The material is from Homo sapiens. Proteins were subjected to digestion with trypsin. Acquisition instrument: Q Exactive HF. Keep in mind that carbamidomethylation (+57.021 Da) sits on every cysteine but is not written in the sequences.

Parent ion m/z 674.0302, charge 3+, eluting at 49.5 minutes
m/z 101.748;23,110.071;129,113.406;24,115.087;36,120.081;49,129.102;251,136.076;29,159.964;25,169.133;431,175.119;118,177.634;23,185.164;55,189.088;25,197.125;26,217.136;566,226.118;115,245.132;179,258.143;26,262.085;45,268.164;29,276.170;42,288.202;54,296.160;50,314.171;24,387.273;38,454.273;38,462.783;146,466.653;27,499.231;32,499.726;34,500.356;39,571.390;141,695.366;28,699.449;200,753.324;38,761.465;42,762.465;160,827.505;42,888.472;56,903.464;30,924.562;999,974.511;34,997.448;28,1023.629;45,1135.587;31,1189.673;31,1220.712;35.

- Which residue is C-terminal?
  It is arginine (R).

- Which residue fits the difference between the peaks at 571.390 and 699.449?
  It works out to 128.059, which fits glutamine (Q) (residue mass 128.059).

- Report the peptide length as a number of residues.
  The peptide has 17 residues.

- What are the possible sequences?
  1) IMESFKNM[+15.9949]VPQQALVIR, probability 99%

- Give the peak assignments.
  175.119 (y1) | 288.202 (y2) | 387.273 (y3) | 500.356 (y4) | 571.390 (y5) | 699.449 (y6) | 827.505 (y7) | 924.562 (y8) | 462.783 (y8++) | 1023.629 (y9) | 888.472 (y15++) | 245.132 (b2) | 997.448 (b8) | 499.231 (b8++) | 454.273 (y8-NH3++) | 1220.712 (y11-CH4SO) | 217.136 (a2) | 226.118 (internal PQ) | 262.085 (internal NM[+15.9949]) | 276.170 (internal FK) | 120.081 (immonium F)

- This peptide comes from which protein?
  Sodium/potassium-transporting ATPase subunit alpha-1 (ATP1A1, P05023), residues 157 to 173; number of other genes with the same peptide: 2.

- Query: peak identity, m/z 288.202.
  That's y2 at m/z 288.202, in other words the last 2 residues (IR), charge 1+.

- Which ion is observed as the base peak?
  The annotation at m/z 924.562 is y8, which stands for the last 8 residues (PQQALVIR), charge 1+.

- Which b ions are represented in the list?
  b2 and b8.